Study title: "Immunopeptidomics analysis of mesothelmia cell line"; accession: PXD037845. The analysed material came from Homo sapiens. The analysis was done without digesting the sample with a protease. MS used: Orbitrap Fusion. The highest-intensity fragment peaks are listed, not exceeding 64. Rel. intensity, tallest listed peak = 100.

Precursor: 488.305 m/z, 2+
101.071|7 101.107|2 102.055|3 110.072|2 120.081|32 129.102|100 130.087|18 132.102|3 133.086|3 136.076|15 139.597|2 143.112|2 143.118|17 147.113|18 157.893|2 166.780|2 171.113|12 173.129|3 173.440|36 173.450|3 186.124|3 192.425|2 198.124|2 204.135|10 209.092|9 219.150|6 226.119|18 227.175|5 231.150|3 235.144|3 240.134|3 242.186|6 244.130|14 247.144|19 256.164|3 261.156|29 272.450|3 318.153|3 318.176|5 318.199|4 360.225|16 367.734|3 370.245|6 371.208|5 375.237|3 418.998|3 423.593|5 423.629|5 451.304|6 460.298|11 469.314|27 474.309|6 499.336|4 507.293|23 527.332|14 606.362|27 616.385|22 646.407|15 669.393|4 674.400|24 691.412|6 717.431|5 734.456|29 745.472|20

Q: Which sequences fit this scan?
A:
* GAIKVFVNK - 99%

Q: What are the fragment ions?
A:
  101.071 a2
  101.107 imm. K
  120.081 imm. F
  129.102 y1-H2O
  130.087 y1-NH3
  147.113 y1
  244.130 y2-NH3
  261.156 y2
  360.225 y3
  367.734 y6++
  370.245 b4
  375.237 internal-KVF
  451.304 b5-H2O
  469.314 b5
  474.309 internal-KVFV
  507.293 y4
  606.362 y5
  616.385 b6
  717.431 y6-NH3
  734.456 y6